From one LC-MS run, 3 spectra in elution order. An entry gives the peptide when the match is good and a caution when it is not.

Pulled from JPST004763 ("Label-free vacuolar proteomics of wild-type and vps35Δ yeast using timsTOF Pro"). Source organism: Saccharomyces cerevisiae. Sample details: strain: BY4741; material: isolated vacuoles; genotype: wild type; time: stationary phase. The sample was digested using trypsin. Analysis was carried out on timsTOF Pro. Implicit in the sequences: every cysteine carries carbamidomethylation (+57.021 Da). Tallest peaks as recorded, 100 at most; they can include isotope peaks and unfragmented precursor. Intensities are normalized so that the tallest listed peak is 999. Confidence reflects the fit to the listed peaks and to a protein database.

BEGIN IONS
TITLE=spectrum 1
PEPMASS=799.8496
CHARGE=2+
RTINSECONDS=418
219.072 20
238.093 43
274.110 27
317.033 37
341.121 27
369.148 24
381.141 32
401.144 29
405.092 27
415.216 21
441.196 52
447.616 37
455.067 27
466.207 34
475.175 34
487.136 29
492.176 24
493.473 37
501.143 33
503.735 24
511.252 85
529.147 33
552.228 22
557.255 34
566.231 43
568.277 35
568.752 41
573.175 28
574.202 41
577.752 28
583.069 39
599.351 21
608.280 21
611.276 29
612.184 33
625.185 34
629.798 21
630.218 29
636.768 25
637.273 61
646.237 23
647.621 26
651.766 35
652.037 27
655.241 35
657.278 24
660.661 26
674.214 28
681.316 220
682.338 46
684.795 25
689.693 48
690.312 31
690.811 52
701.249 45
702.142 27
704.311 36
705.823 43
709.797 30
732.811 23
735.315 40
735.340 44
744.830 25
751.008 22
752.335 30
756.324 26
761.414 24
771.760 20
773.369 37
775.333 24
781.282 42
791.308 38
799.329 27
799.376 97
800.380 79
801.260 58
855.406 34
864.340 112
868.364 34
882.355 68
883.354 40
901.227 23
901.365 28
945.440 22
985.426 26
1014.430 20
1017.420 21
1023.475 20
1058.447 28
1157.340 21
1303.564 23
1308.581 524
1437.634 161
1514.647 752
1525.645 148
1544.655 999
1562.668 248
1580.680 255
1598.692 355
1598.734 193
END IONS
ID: unknown

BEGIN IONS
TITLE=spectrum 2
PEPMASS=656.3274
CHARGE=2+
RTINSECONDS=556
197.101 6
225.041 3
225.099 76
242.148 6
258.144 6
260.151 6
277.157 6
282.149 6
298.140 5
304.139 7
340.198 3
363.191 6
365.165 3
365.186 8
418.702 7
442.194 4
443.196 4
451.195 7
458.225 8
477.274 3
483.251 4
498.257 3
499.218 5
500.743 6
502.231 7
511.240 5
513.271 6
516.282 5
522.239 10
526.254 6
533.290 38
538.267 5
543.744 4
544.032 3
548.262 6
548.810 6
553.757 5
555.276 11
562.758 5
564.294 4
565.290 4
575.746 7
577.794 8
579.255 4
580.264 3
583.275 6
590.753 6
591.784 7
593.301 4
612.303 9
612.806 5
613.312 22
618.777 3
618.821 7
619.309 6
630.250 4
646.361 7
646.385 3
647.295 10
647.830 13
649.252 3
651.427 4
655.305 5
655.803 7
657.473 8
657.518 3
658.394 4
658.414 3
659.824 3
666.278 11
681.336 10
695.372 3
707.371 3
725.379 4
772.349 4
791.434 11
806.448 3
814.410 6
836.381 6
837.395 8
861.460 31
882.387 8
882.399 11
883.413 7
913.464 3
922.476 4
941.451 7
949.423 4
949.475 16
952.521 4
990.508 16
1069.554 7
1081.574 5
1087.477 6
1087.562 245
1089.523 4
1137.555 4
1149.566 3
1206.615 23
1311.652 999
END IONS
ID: none found

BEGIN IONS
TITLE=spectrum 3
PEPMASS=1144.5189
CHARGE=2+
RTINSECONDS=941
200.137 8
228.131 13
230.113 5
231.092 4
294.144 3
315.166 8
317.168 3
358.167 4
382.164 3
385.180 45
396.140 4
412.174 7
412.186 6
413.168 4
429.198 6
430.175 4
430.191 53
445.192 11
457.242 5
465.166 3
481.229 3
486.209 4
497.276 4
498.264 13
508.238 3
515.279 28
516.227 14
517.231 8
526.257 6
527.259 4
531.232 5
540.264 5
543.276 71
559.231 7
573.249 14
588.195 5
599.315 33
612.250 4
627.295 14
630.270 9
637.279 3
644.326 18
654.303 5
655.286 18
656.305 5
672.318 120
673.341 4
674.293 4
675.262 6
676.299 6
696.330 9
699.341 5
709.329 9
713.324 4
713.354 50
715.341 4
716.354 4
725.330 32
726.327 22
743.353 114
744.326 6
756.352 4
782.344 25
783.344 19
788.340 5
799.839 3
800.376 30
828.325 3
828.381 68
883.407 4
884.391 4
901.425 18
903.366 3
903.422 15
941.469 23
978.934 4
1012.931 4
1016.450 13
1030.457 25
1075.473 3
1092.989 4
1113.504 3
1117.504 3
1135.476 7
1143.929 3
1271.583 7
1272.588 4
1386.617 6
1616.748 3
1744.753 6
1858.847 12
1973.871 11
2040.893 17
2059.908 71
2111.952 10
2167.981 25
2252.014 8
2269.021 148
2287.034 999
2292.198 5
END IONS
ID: LNSDADM[Oxidation]EKM[Oxidation]VGLGFGEMVGR (confidence 25%) or LNSDADMEKM[Oxidation]VGLGFGEM[Oxidation]VGR (confidence 20%) or LNSDADM[Oxidation]EKMVGLGFGEM[Oxidation]VGR (confidence 10%)
These differ only in where the modification sits.
Ions assigned for the leading candidate:
828.381 → y15-NH3²⁺
430.191 → b4
228.131 → b2
1858.847 → y17
1973.871 → y18
315.166 → b3
200.137 → a2
412.186 → b4-H2O
413.168 → b4-NH3
978.934 → y18-NH3²⁺